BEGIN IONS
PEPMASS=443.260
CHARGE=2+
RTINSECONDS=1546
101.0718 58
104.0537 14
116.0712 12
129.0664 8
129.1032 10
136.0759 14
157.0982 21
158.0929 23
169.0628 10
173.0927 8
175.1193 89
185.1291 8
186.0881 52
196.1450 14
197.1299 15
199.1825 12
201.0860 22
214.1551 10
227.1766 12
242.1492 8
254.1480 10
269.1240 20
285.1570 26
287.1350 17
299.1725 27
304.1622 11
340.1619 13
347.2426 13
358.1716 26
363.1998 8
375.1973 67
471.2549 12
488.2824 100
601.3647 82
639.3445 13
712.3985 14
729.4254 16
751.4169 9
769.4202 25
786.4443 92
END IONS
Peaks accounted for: 175.12 y(1) | 304.16 y(2) | 375.20 y(3) | 488.28 y(4) | 601.36 y(5) | 729.43 y(6) | 786.44 y(7) | 157.10 b(2) | 285.16 b(3) | 158.09 y(1)-NH3 | 287.14 y(2)-NH3 | 358.17 y(3)-NH3 | 471.25 y(4)-NH3 | 712.40 y(6)-NH3 | 769.42 y(7)-NH3 | 129.10 a(2) | 173.09 int. AE-CO | 185.13 int. IA | 186.09 int. GQ | 199.18 int. LI-CO | 201.09 int. AE | 214.16 int. QL-CO | 227.18 int. LI | 242.15 int. QL | 299.17 int. GQL | 101.07 imm. Q
Candidate: VGQLIAER
Probability correct: 0.99
Modified residues: none
Formula: C38H68N12O12
Calculated monoisotopic mass: 884.5080 Da
Explained intensity: 83%
Cleavages seen: 7 of 7
Source protein: Large ribosomal subunit protein uL18 (rplR, Q8NSX6)
Organism: Corynebacterium glutamicum
Observed mass: 884.505 Da
Order not fixed by the main ion series: none

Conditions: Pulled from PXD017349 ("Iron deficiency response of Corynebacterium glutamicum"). The specimen is from Corynebacterium glutamicum ATCC 13032. Cells disrupted by bead beating; soluble proteins digested in solution with trypsin; ultrafiltered through a 10 kDa filter; nanoLC-MS/MS shotgun (DDA) and SWATH-MS on a TripleTOF 6600. Sample conditions: strain: ATCC 13032; genotype: wild type; material: cells; medium: glucose minimal medium; time: late exponential phase; treatment: regular iron; dose: 36 µM iron. Proteins were subjected to digestion with trypsin. Which instrument? TripleTOF 6600.